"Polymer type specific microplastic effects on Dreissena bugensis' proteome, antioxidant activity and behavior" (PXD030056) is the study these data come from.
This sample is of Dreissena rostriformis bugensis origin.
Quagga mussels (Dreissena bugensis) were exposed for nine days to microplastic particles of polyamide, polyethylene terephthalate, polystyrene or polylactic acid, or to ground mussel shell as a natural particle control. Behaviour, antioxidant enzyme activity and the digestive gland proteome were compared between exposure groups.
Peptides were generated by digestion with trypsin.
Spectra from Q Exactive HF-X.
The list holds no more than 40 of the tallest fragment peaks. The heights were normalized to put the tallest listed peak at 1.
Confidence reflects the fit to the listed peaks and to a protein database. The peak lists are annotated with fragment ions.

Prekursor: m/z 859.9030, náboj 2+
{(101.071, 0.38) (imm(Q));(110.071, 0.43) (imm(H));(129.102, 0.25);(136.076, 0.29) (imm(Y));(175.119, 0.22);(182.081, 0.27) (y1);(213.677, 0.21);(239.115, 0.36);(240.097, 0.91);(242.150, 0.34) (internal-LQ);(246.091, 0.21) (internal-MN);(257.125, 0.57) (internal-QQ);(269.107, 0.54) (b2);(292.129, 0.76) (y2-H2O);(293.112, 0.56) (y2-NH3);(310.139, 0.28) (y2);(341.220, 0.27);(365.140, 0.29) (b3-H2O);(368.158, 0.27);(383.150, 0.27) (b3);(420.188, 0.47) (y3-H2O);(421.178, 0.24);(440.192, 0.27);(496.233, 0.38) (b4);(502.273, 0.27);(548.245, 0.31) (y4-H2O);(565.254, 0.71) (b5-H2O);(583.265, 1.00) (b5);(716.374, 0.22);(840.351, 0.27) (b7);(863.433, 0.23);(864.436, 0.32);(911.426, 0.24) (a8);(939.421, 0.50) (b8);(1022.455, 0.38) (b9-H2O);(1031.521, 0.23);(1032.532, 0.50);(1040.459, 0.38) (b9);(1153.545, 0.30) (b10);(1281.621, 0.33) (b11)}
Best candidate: HMNLSPC[+57.0215]VTLQQQY
Confidence in the match: very strong
Lower-ranked matches: nothing close
Modified residues: carbamidomethylation on C7; Calculated monoisotopic mass: 1717.7916 Da; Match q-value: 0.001; From protein: NADP-dependent oxidoreductase domain-containing protein (DPMN_070776, A0A9D4BVX2); Specificity: one end was not made by the enzyme